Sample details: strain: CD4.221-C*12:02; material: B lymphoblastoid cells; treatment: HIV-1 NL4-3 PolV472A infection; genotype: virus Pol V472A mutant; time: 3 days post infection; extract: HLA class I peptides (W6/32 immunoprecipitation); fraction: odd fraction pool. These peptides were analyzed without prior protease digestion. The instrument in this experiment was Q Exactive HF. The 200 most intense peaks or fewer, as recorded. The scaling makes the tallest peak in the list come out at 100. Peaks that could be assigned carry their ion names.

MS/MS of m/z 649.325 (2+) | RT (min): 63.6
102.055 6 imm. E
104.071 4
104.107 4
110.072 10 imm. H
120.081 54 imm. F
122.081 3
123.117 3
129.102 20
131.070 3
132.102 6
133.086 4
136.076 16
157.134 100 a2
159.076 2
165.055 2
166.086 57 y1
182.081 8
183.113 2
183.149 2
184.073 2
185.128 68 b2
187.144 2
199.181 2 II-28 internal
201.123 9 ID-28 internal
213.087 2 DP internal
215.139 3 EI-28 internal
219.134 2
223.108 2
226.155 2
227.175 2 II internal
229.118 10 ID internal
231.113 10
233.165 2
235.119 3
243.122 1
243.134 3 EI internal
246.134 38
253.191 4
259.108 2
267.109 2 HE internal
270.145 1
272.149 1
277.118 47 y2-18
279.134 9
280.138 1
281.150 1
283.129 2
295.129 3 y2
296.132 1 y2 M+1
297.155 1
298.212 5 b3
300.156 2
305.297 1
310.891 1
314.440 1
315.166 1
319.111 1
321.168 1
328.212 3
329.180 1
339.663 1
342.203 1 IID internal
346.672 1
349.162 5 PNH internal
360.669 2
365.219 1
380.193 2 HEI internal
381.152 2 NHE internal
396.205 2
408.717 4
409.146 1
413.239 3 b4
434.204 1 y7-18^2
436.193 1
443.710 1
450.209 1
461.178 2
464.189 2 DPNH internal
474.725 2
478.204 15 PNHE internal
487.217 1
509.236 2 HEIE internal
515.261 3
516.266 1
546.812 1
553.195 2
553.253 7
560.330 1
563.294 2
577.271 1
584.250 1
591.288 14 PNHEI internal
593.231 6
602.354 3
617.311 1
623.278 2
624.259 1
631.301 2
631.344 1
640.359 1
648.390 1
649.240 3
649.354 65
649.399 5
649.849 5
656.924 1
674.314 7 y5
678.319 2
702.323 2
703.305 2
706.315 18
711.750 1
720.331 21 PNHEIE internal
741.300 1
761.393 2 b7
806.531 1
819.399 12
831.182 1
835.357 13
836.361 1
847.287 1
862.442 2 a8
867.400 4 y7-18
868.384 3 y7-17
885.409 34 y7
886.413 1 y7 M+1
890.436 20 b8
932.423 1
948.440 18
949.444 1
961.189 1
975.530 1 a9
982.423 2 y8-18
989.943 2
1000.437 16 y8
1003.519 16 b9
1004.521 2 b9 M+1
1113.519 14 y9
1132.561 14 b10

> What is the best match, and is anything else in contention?
  AIIDPNHEIEF 99%